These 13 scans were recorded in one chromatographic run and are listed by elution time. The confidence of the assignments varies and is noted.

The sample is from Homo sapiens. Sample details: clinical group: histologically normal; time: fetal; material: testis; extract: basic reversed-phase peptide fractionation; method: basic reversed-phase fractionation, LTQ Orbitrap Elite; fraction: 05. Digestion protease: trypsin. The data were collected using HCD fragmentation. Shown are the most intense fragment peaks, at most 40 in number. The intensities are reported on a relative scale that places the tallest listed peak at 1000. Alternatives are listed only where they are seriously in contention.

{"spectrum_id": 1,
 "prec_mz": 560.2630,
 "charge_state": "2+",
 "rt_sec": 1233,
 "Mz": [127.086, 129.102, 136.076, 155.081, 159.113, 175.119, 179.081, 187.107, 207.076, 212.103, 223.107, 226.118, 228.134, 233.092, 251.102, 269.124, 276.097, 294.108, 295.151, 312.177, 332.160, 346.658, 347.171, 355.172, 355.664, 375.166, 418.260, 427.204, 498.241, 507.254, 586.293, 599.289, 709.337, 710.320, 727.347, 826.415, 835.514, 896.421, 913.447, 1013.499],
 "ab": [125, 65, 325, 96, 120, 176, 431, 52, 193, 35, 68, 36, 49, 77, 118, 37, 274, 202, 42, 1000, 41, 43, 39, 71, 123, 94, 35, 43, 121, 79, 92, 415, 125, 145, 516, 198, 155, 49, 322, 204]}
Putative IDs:
#1 [Carbamyl]-YSVQTADHR: 99%
Elemental formula: C46H70N16O17
Monoisotopic mass: 1118.5105 Da
Precursor mass error: +0.9 ppm
Explained intensity: 79%
Bond coverage: 8 of 8
Source protein: Fascin (FSCN1, Q16658)
Protein positions: 186-194
Organism: Homo sapiens
What each peak is: y1 (175.119) | y2 (312.177) | y3 (427.204) | y4 (498.241) | y5 (599.289) | y6 (727.347) | y7 (826.415) | y8 (913.447) | b1 (207.076) | b2 (294.108) | y2-NH3 (295.151) | y6-H2O (709.337) | y6-NH3 (710.320) | y6-H2O 2+ (355.172) | y6-NH3 2+ (355.664) | y8-NH3 (896.421) | b2-H2O (276.097) | b3-H2O (375.166) | a1 (179.081) | int. SV-CO (159.113) | int. SV (187.107) | int. VQ (228.134) | Imm-Y (136.076)

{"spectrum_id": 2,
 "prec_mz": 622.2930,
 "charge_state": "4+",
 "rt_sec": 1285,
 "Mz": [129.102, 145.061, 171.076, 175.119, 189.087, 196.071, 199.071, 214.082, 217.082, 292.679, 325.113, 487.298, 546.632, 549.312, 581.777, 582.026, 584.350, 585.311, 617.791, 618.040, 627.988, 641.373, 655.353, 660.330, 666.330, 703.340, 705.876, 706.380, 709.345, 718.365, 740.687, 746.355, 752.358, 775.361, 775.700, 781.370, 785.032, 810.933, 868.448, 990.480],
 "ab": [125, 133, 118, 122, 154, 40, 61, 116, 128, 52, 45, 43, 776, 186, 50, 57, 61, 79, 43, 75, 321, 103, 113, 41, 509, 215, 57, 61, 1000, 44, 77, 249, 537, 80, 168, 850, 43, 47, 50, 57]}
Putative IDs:
#1 GSSEEDEDARTPDRATQGPGLAAR: 99%
Elemental formula: C98H160N34O42
Monoisotopic mass: 2485.1429 Da
Precursor mass error: -0.0 ppm
Explained intensity: 80%
Bond coverage: 13 of 23
Source protein: LEM domain-containing protein 2 (LEMD2, Q8NC56)
Protein positions: 137-160
Organism: Homo sapiens
What each peak is: y1 (175.119) | y5 (487.298) | y6 (584.350) | y6 2+ (292.679) | y7 (641.373) | y11 2+ (549.312) | y13 2+ (655.353) | y14 2+ (705.876) | y16 3+ (546.632) | y18 3+ (627.988) | y19 3+ (666.330) | y20 3+ (709.345) | y21 3+ (752.358) | y22 3+ (781.370) | b2 (145.061) | y16-NH3 2+ (810.933) | y17-NH3 2+ (868.448) | y19-NH3 2+ (990.480) | b3-H2O (214.082) | p-H2O 4+ (617.791) | p-NH3 4+ (618.040) | int. SE-CO (189.087) | int. SE-H2O (199.071) | int. SE (217.082) | y14 2+ iso1 (706.380)

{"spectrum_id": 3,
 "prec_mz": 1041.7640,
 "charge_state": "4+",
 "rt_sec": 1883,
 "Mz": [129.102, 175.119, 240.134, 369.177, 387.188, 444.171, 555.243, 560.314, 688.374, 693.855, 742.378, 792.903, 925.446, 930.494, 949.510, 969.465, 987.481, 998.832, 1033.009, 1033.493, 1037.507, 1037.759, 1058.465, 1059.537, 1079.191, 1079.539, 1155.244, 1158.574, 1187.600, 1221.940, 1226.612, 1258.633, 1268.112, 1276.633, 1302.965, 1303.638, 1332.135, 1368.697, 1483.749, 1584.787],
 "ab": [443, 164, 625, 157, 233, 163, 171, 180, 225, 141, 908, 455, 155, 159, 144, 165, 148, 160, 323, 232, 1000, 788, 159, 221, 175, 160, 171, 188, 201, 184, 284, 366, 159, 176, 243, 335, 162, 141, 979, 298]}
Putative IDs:
#1 EKEDAQEVELQEGKVHSESDKAITPQAQEELQKQER: 99%
Elemental formula: C173H283N51O68
Monoisotopic mass: 4163.0255 Da
Precursor mass error: +0.3 ppm
Explained intensity: 79%
Bond coverage: 19 of 35
Source protein: A-kinase anchor protein 12 (AKAP12, Q02952)
Protein positions: 1737-1772
Organism: Homo sapiens
What each peak is: y1 (175.119) | y4 (560.314) | y5 (688.374) | y7 (930.494) | y8 (1059.537) | y9 (1187.600) | y10 (1258.633) | y11 2+ (693.855) | y12 (1483.749) | y12 2+ (742.378) | y13 (1584.787) | y13 2+ (792.903) | y21 2+ (1226.612) | y24 2+ (1368.697) | y28 3+ (1079.191) | y30 3+ (1155.244) | y34 3+ (1302.965) | b3 (387.188) | b9 (1058.465) | b16 2+ (925.446) | b18 2+ (1033.493) | b26 3+ (969.465) | b2-H2O (240.134) | b3-H2O (369.177) | b5-H2O (555.243) | b24-H2O 2+ (1332.135) | p-NH3 4+ (1037.507) | int. EDAQ (444.171) | p-NH3 4+ iso1 (1037.759)

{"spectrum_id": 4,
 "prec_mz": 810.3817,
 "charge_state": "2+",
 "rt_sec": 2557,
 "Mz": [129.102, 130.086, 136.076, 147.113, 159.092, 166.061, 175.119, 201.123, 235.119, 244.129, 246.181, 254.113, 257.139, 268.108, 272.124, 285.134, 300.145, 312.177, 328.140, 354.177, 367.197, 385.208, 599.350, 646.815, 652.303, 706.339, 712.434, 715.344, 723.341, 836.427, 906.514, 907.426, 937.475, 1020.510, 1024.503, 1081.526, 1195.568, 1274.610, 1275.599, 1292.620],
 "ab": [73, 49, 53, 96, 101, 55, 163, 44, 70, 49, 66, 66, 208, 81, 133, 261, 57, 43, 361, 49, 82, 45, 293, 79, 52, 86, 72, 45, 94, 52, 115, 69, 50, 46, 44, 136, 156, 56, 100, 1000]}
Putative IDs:
#1 [Carbamyl]-FHPNGSTLASAGFDR: 99%
Elemental formula: C70H102N22O23
Monoisotopic mass: 1618.7488 Da
Precursor mass error: +0.0 ppm
Explained intensity: 55%
Bond coverage: 10 of 14
Source protein: U5 small nuclear ribonucleoprotein 40 kDa protein (SNRNP40, Q96DI7)
Protein positions: 74-88
Organism: Homo sapiens
What each peak is: y1 (175.119) | y6 (652.303) | y7 (723.341) | y8 (836.427) | y9 (937.475) | y10 (1024.503) | y11 (1081.526) | y12 (1195.568) | y13 (1292.620) | y13 2+ (646.815) | y14 2+ (715.344) | b2 (328.140) | y13-H2O (1274.610) | y13-NH3 (1275.599) | y14-H2O 2+ (706.339) | a2 (300.145) | int. HP (235.119)

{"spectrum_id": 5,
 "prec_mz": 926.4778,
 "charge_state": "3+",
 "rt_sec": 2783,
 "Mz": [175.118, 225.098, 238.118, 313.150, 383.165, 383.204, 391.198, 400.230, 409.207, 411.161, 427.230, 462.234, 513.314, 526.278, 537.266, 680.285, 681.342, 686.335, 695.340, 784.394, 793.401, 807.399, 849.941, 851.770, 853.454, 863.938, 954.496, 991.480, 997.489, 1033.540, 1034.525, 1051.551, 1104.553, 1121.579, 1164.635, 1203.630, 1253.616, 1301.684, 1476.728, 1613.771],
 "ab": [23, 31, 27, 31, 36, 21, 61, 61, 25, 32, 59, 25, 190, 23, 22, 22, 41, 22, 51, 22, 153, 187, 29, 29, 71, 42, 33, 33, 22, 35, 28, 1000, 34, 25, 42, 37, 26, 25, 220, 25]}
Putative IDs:
#1 [Gln->pyro-Glu]-QLPSAGPDKNLVTGDHIPTPQDLPQR: 99%
Elemental formula: C121H193N35O40
Monoisotopic mass: 2776.4144 Da
Precursor mass error: -1.0 ppm
Explained intensity: 83%
Bond coverage: 14 of 25
Source protein: Alpha-endosulfine (ENSA, O43768)
Protein positions: 81-106
Organism: Homo sapiens
What each peak is: y1 (175.118) | y3 (400.230) | y4 (513.314) | y7 (853.454) | y7 2+ (427.230) | y8 (954.496) | y9 (1051.551) | y9 2+ (526.278) | y10 (1164.635) | y11 (1301.684) | y24 3+ (851.770) | b4 (409.207) | b6 (537.266) | b10 (991.480) | b11 (1104.553) | b12 (1203.630) | b15 (1476.728) | b16 (1613.771) | b16 2+ (807.399) | b17 2+ (863.938) | y3-NH3 (383.204) | y9-H2O (1033.540) | y9-NH3 (1034.525) | b4-H2O (391.198) | b5-H2O (462.234) | int. PSAG (313.150) | int. TGDH (411.161)

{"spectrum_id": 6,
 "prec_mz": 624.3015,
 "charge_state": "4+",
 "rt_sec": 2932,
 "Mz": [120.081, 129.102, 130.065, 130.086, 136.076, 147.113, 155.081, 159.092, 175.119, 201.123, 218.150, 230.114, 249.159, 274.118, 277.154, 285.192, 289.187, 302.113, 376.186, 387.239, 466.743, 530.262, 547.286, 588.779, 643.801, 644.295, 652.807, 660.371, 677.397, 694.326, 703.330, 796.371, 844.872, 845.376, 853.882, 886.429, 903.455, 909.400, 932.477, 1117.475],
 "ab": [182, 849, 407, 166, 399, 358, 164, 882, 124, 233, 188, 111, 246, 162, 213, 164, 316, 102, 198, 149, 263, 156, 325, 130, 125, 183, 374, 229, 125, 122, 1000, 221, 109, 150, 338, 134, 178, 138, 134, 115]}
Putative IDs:
#1 [Carbamyl]-KIFDLQDWTQEDERDKDAAK: 99%
Elemental formula: C107H164N30O39
Monoisotopic mass: 2493.1772 Da
Precursor mass error: -0.1 ppm
Explained intensity: 81%
Bond coverage: 12 of 19
Source protein: Succinate--CoA ligase [ADP-forming] subunit beta, mitochondrial (SUCLA2, Q9P2R7)
Protein positions: 287-306
Organism: Homo sapiens
What each peak is: y1 (147.113) | y2 (218.150) | y3 (289.187) | y8 (932.477) | y8 2+ (466.743) | y10 2+ (588.779) | y11 2+ (652.807) | y12 2+ (703.330) | y13 2+ (796.371) | y14 2+ (853.882) | b2 (285.192) | b4 (547.286) | b5 (660.371) | b7 (903.455) | y1-H2O (129.102) | y1-NH3 (130.086) | y2-NH3 (201.123) | y11-H2O 2+ (643.801) | y11-NH3 2+ (644.295) | y12-H2O 2+ (694.326) | y14-H2O 2+ (844.872) | y14-NH3 2+ (845.376) | y15-NH3 2+ (909.400) | b4-NH3 (530.262) | b7-NH3 (886.429) | int. TQ (230.114) | int. DW-CO (274.118) | int. DW (302.113) | int. IFD (376.186) | Imm-F (120.081) | Imm-W (159.092)

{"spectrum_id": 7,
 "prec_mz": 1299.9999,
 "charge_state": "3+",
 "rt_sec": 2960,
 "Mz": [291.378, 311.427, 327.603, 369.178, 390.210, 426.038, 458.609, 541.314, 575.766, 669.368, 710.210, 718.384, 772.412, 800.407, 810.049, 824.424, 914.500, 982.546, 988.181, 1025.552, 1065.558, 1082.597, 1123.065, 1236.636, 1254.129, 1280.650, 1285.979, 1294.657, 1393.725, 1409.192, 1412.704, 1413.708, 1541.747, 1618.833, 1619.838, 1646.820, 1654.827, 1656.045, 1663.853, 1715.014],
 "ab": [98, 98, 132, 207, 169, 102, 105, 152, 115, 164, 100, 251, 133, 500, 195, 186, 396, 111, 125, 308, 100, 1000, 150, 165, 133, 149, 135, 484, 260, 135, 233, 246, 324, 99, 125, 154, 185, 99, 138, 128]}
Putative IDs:
#1 [Carbamyl]-RVEIQMPKPAEAPTAPSPAQTLENSEPAPVSQLQSR: 90%
Elemental formula: C166H273N49O57S
Monoisotopic mass: 3896.9691 Da
Precursor mass error: +2.3 ppm
Explained intensity: 59%
Bond coverage: 12 of 35
Source protein: Septin-9 (SEPTIN9, Q9UHD8)
Protein positions: 187-222
Organism: Homo sapiens
What each peak is: y3 (390.210) | y6 (718.384) | y8 (914.500) | y10 (1082.597) | y13 (1412.704) | y14 (1541.747) | y15 (1654.827) | b4 (541.314) | b5 (669.368) | b6 (800.407) | b8 (1025.552) | b12 (1393.725) | y10-NH3 (1065.558) | y12-H2O (1280.650) | a6 (772.412) | int. PAEA (369.178) | y13 iso1 (1413.708)

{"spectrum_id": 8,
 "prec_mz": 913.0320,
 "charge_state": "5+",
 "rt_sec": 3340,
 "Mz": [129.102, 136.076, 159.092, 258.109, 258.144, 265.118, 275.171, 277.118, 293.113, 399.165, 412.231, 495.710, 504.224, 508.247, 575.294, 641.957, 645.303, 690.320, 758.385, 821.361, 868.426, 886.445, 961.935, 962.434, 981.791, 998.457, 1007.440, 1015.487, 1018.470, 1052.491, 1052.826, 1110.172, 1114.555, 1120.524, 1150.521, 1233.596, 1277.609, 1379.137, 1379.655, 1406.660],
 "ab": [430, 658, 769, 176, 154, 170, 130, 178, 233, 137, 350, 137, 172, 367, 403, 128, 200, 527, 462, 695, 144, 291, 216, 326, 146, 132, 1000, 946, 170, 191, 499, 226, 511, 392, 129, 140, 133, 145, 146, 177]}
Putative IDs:
#1 KLNEC[Carbamidomethyl]LQEVYEPDWPGRDEANKIAENNDLLWMDYHQK: 99%
Elemental formula: C200H298N54O65S2
Monoisotopic mass: 4560.1114 Da
Precursor mass error: +2.7 ppm
Explained intensity: 87%
Bond coverage: 16 of 36
Source protein: Myc box-dependent-interacting protein 1 (BIN1, O00499)
Protein positions: 81-117
Organism: Homo sapiens
What each peak is: y2 (275.171) | y3 (412.231) | y4 (575.294) | y5 (690.320) | y6 (821.361) | y7 (1007.440) | y7 2+ (504.224) | y8 (1120.524) | y9 (1233.596) | y24 3+ (981.791) | y26 3+ (1052.491) | b5 (645.303) | b6 (758.385) | b7 (886.445) | b8 (1015.487) | b8 2+ (508.247) | b9 (1114.555) | b10 (1277.609) | b11 (1406.660) | b28 3+ (1110.172) | y1-H2O (129.102) | y2-NH3 (258.144) | y7-NH3 2+ (495.710) | b8-NH3 (998.457) | int. QE (258.109) | int. YE-CO (265.118) | int. YE (293.113) | int. PDW (399.165) | Imm-Y (136.076) | Imm-W (159.092) | y26 3+ iso1 (1052.826)

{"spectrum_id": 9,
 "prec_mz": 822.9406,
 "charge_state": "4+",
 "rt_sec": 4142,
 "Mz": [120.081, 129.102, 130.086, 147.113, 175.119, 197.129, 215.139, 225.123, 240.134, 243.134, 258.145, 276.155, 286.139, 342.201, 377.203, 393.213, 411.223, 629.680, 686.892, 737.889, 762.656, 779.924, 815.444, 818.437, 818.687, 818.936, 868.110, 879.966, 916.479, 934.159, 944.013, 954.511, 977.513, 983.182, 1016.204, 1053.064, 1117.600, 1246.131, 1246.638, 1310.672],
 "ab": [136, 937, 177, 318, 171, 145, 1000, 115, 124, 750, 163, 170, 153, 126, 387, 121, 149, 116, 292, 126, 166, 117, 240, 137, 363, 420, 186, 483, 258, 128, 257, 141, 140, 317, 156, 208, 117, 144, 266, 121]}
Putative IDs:
#1 ELVSLKQEQQ[Deamidated]AFKEAADTERLALQALTEK: 60%
#2 ELVSLKQEQ[Deamidated]QAFKEAADTERLALQALTEK: 20%
#3 ELVSLKQEQQAFKEAADTERLALQALTEK with an M+1 precursor: 10%
#4 ELVSLKQ[Deamidated]EQQAFKEAADTERLALQALTEK: 5%
Source protein: Cytoskeleton-associated protein 4 (CKAP4, Q07065)
Protein positions: 327-355
Organism: Homo sapiens
What each peak is, assuming the first: y1 (147.113) | y2 (276.155) | y3 (377.203) | y12 2+ (686.892) | y14 2+ (779.924) | y15 2+ (815.444) | y16 2+ (879.966) | y17 2+ (944.013) | y17 3+ (629.680) | y19 2+ (1053.064) | y22 2+ (1246.131) | y24 3+ (916.479) | y26 3+ (983.182) | y27 3+ (1016.204) | b2 (243.134) | b3 (342.201) | y1-H2O (129.102) | y1-NH3 (130.086) | y2-H2O (258.145) | b2-H2O (225.123) | b4-H2O (411.223) | a2 (215.139) | p-H2O 4+ (818.437) | p-NH3 4+ (818.687) | Imm-F (120.081) | p-NH3 4+ iso1 (818.936) | y22 2+ iso1 (1246.638)

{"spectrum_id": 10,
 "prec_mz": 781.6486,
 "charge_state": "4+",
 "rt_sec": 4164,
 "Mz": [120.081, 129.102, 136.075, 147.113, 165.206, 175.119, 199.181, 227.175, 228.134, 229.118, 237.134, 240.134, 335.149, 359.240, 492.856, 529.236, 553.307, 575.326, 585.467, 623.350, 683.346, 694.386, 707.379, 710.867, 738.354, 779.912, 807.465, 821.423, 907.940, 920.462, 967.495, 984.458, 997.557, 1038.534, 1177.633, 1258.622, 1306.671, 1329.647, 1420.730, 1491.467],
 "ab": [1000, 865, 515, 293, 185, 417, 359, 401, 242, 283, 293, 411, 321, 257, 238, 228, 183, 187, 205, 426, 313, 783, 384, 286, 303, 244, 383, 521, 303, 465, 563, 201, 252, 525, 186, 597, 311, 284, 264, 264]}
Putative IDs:
#1 VHVASVNNFPTAAGLASSAAGYAC[Carbamidomethyl]LAYTLAR: 90%
Elemental formula: C138H215N39O42S
Monoisotopic mass: 3122.5608 Da
Precursor mass error: +1.5 ppm
Explained intensity: 51%
Bond coverage: 13 of 30
Source protein: Diphosphomevalonate decarboxylase (MVD, P53602)
Protein positions: 110-140
Organism: Homo sapiens
What each peak is: y1 (175.119) | y3 (359.240) | y5 (623.350) | y6 (694.386) | y7 (807.465) | y8 (967.495) | y9 (1038.534) | y11 (1258.622) | y12 (1329.647) | b2 (237.134) | b7 (707.379) | b8 (821.423) | b14 2+ (683.346) | b6-H2O (575.326) | Imm-F (120.081) | Imm-Y (136.075)

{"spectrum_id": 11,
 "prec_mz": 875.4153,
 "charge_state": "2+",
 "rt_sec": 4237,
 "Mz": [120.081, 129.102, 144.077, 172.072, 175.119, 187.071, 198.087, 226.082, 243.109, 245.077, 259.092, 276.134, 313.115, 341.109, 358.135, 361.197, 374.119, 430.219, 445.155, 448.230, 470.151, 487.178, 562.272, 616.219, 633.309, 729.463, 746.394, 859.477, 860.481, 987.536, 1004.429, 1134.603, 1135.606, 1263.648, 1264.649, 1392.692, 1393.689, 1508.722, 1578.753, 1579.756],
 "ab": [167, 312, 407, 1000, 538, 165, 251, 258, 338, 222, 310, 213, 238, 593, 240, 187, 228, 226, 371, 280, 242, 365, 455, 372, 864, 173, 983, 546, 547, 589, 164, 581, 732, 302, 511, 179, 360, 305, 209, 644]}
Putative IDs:
#1 [Carbamyl]-QADEEFQILANSWR: 99%
Elemental formula: C76H112N22O26
Monoisotopic mass: 1748.8118 Da
Precursor mass error: +2.4 ppm
Explained intensity: 82%
Bond coverage: 13 of 13
Source protein: Dolichyl-diphosphooligosaccharide--protein glycosyltransferase subunit MAGT1 (MAGT1, Q9H0U3)
Protein positions: 92-105
Organism: Homo sapiens
What each peak is: y1 (175.119) | y2 (361.197) | y3 (448.230) | y4 (562.272) | y5 (633.309) | y6 (746.394) | y7 (859.477) | y8 (987.536) | y9 (1134.603) | y10 (1263.648) | y11 (1392.692) | y13 (1578.753) | b1 (172.072) | b2 (243.109) | b3 (358.135) | b4 (487.178) | b5 (616.219) | b8 (1004.429) | y3-H2O (430.219) | b2-NH3 (226.082) | b3-NH3 (341.109) | b4-NH3 (470.151) | a1 (144.077) | int. AD (187.071) | int. DE (245.077) | int. EE (259.092) | int. FQ (276.134) | int. DEE (374.119) | int. ADEE (445.155) | Imm-F (120.081) | y7 iso1 (860.481) | y9 iso1 (1135.606)

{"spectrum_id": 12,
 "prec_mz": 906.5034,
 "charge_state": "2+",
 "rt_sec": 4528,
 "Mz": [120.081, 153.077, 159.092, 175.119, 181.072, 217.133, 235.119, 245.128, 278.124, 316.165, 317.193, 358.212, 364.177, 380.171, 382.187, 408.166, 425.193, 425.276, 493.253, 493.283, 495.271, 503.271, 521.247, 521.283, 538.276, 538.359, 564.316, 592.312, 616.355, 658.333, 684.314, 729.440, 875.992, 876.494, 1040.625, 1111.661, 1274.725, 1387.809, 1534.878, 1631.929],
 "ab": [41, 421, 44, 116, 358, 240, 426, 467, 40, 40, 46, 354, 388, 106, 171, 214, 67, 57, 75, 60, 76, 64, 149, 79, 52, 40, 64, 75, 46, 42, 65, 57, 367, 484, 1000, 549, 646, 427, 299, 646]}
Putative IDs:
#1 [Carbamyl]-HPFLYAPTILLWAAR: 99%
Elemental formula: C89H130N22O19
Monoisotopic mass: 1810.9883 Da
Precursor mass error: +2.2 ppm
Explained intensity: 69%
Bond coverage: 11 of 14
Source protein: Alpha-fetoprotein (AFP, P02771)
Protein positions: 170-184
Organism: Homo sapiens
What each peak is: y1 (175.119) | y3 (317.193) | y4 (503.271) | y5 (616.355) | y6 (729.440) | y9 (1040.625) | y10 (1111.661) | y11 (1274.725) | y12 (1387.809) | y13 (1534.878) | y14 (1631.929) | b1 (181.072) | b2 (278.124) | b3 (425.193) | b4 (538.276) | a1 (153.077) | int. PF-CO (217.133) | int. PF (245.128) | int. PFL (358.212) | int. PTIL (425.276) | int. PTILL (538.359) | int. PFLYA (592.312) | Imm-F (120.081) | Imm-W (159.092)

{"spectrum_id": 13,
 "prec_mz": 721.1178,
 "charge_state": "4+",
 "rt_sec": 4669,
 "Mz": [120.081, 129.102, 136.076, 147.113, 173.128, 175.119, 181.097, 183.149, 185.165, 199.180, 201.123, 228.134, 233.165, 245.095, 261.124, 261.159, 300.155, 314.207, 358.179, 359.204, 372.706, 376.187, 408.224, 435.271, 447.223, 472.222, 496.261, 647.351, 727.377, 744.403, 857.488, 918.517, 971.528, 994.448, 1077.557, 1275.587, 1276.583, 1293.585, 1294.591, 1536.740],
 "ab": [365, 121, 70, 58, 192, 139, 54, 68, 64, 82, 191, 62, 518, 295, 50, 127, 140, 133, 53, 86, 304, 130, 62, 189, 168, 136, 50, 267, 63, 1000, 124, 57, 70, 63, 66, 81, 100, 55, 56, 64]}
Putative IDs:
#1 FIDAIYQMFHTSVPM[Oxidation]LNLPPDLFR: 60%
#2 FIDAIYQM[Oxidation]FHTSVPMLNLPPDLFR: 30%
The fragments leave the site open.
Source protein: Cholesterol side-chain cleavage enzyme, mitochondrial (CYP11A1, P05108)
Protein positions: 233-256
Organism: Homo sapiens
What each peak is, assuming the first: y1 (175.119) | y3 (435.271) | y5 (647.351) | y6 (744.403) | y6 2+ (372.706) | y7 (857.488) | y8 (971.528) | b2 (261.159) | b3 (376.187) | b4 (447.223) | y6-NH3 (727.377) | b3-H2O (358.179) | a2 (233.165) | int. LN (228.134) | int. PM[Oxidation] (245.095) | int. IDA (300.155) | int. PM[Oxidation]LN (472.222) | Imm-F (120.081) | Imm-Y (136.076)
Probably co-isolated: SLLVPSDFLSVHLSWLSAFPLSQPFSLHHPSR, charge 5, m/z 721.19; its peaks: b2 (201.123) | b3 (314.207) | y3 (359.204) | y4 (496.261) | y9 (1077.557)